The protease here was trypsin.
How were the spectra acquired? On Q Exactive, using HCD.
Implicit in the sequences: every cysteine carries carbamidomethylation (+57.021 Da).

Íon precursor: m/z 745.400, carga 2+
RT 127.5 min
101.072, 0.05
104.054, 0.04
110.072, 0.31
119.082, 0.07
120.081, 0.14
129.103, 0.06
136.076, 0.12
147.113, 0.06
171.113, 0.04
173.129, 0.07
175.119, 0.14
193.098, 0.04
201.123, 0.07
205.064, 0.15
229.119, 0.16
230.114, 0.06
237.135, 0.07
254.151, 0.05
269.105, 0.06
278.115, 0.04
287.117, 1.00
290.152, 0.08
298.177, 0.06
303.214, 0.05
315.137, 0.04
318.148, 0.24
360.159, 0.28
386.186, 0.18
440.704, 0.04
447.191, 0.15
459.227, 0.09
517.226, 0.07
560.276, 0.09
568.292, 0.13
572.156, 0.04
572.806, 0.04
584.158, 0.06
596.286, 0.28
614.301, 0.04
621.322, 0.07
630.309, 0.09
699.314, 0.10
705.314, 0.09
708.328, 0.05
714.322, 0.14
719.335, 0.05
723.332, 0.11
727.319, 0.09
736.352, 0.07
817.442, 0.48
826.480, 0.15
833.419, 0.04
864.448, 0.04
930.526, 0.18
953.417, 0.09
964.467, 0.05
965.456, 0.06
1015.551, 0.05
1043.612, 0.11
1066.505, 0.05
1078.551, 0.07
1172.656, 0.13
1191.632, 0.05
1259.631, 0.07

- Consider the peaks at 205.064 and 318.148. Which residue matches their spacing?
  The difference is 113.084, which corresponds to leucine or isoleucine (L/I), residue mass 113.084.

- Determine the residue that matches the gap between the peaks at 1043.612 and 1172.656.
  The spacing comes out at 129.044. That corresponds to glutamate (E), residue mass 129.043.

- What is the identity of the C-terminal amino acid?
  That is lysine (K).

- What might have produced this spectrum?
  M[+15.9949]GLEILPVTSATNK 0.99

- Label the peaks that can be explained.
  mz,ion
147.113,y1
621.322,y6
817.442,y8
930.526,y9
1043.612,y10
1172.656,y11
205.064,b2
318.148,b3
447.191,b4
560.276,b5
129.103,y1-H2O
254.151,b3-CH4SO
290.152,a3
298.177,int PVT
104.054,immonium M

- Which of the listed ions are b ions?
  b2, b3, b4 and b5.